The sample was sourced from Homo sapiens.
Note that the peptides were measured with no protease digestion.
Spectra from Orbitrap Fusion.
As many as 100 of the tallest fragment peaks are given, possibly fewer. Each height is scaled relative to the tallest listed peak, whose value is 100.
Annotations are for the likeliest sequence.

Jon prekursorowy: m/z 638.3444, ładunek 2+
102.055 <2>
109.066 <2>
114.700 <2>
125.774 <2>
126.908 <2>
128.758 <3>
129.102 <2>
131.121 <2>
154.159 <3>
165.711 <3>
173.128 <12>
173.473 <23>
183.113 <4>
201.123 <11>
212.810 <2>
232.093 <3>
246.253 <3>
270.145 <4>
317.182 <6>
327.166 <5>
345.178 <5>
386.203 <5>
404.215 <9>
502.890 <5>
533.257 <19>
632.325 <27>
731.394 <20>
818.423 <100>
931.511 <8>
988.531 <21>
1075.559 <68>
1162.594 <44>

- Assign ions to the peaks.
  404.22  y3+
533.26  y4+
632.33  y5+
731.39  y6+
818.42  y7+
931.51  y8+
988.53  y9+
1075.56  y10+
1162.59  y11+
201.12  b2+
345.18  b4+
129.10  y1-H2O+
386.20  y3-H2O+
183.11  b2-H2O+
270.15  b3-H2O+
327.17  b4-H2O+
173.13  a2+
317.18  a4+
232.09  int SSG
102.06  imm(E)

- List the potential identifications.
  ISSGLSVVEQEK
Estimated probability: 99%

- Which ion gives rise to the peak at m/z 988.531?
  That peak, m/z 988.531, is y9+: the last 9 residues (GLSVVEQEK), charge 1+.

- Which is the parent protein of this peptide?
  Gamma-enolase (ENO2, P09104), residues 78 to 89.

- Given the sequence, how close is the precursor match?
  Expected m/z 638.3432; deviation +1.9 ppm.